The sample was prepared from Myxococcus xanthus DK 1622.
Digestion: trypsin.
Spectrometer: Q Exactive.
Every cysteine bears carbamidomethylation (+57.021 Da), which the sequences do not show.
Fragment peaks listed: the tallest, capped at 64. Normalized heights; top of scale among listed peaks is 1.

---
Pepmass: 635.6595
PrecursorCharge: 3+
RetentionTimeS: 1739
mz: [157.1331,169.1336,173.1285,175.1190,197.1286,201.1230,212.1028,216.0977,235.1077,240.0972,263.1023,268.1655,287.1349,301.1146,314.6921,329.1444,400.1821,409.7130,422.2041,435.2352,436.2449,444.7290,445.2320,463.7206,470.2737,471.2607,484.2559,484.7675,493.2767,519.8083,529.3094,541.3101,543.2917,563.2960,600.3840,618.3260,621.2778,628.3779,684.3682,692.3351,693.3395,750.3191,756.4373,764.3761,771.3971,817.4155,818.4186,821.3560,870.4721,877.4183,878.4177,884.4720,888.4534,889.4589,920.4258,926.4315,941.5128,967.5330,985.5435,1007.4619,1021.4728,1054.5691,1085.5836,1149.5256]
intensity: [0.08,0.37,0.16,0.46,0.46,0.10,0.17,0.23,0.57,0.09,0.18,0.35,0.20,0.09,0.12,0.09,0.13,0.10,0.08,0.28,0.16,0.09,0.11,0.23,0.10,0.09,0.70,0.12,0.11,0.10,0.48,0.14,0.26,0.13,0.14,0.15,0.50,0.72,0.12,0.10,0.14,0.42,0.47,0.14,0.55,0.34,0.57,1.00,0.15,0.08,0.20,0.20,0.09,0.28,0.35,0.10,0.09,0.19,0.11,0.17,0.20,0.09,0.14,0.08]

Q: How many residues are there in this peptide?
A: Its length is 17 residues.

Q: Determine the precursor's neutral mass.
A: Using (m/z − 1.00728) × 3, the mass is 1903.957 Da.

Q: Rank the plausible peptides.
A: RLSTAVQQTVAEGQCTR
Confidence: 0.99

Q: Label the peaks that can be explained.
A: y(1) +R = 175.12; y(5) = 621.28; y(6) +E = 750.32; y(7) +A = 821.36; y(8) +V = 920.43; y(9) +T = 1021.47; y(10) +Q = 1149.53; b(5) = 529.31; b(6) +V = 628.38; b(6)++ = 314.69; b(7) +Q = 756.44; b(9) +QT = 985.54; b(9)++ = 493.28; b(9)-H2O = 967.53; a(6) = 600.38
Probably mixed in: DFENAEQPYR, charge 2, m/z 634.78; its peaks: b(2) = 263.10; y(3) = 435.24; y(4) = 563.30; y(5) = 692.34; y(7) = 877.42